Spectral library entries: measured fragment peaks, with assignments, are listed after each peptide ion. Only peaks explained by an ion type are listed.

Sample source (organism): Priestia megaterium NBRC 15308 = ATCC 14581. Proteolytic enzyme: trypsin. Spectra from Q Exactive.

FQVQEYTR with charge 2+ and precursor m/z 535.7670
{84.045, 179} [immonium E-H2O]
{101.071, 137} [immonium Q]
{112.087, 117} [immonium R-NH3]
{120.081, 10000} [immonium F]
{136.075, 127} [immonium Y]
{158.092, 149} [y1-NH3]
{175.119, 594} [y1]
{228.134, 187} [int QV]
{259.108, 1221} [b2-NH3]
{259.138, 133} [y2-NH3]
{276.134, 1832} [b2]
{276.165, 206} [y2]
{439.229, 524} [y3]
{568.271, 391} [y4]
{678.319, 248} [y5-H2O]
{679.305, 212} [y5-NH3]
{696.330, 424} [y5]
{795.397, 713} [y6]
{905.448, 189} [y7-H2O]
{906.433, 105} [y7-NH3]
P(correct): 0.99

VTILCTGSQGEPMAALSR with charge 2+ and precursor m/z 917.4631
{158.092, 207} [y1-NH3]
{173.128, 412} [a2]
{175.119, 848} [y1]
{183.113, 1309} [b2-H2O]
{187.144, 431} [int TI-CO]
{197.129, 340} [int TI-H2O]
{199.180, 586} [int IL-CO]
{201.124, 803} [b2]
{215.139, 605} [int TI]
{217.100, 927} [int LC]
{227.174, 378} [int IL]
{229.100, 316} [int PM]
{245.124, 438} [y2-NH3]
{262.151, 1154} [y2]
{296.197, 2976} [b3-H2O]
{300.137, 793} [int PMA]
{310.213, 201} [int TIL-H2O]
{314.208, 202} [b3]
{315.130, 211} [int QGE]
{328.223, 312} [int TIL]
{330.182, 238} [int ILC]
{358.211, 164} [y3-NH3]
{371.174, 570} [int PMAA]
{375.235, 735} [y3]
{409.278, 229} [b4-H2O]
{446.274, 1196} [y4]
{484.258, 370} [int PMAAL]
{517.313, 845} [y5]
{727.390, 162} [y7-H2O]
{728.377, 367} [y7-NH3]
{745.402, 10000} [y7]
{874.445, 814} [y8]
{931.466, 3992} [y9]
{1041.509, 1240} [y10-H2O]
{1059.524, 938} [y10]
{1146.560, 1521} [y11]
{1203.575, 2568} [y12]
{1304.631, 1902} [y13]
{1407.641, 2502} [y14]
{1520.733, 537} [y15]
P(correct): 0.99

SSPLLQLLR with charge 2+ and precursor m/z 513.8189
{84.045, 1421} [immonium Q-NH3]
{86.097, 10000} [immonium L/I]
{101.072, 404} [immonium Q]
{147.077, 1934} [a2]
{175.071, 946} [b2]
{175.119, 1960} [y1]
{401.290, 503} [y3]
{529.344, 2487} [y4]
{642.429, 6703} [y5]
{755.515, 1292} [y6]
P(correct): 0.99

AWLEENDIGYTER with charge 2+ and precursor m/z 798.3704
{136.076, 687} [immonium Y]
{159.091, 1414} [immonium W]
{175.119, 2646} [y1]
{215.139, 1498} [int LE-CO]
{230.128, 3672} [a2]
{231.096, 476} [int TE]
{243.134, 1538} [int LE]
{258.123, 10000} [b2]
{304.162, 418} [y2]
{371.208, 584} [b3]
{405.210, 1096} [y3]
{568.271, 941} [y4]
{625.291, 4529} [y5]
{738.378, 5513} [y6]
{853.403, 897} [y7]
{967.442, 1671} [y8]
{1096.493, 1670} [y9]
{1225.544, 1031} [y10]
{1338.607, 1240} [y11]
P(correct): 0.98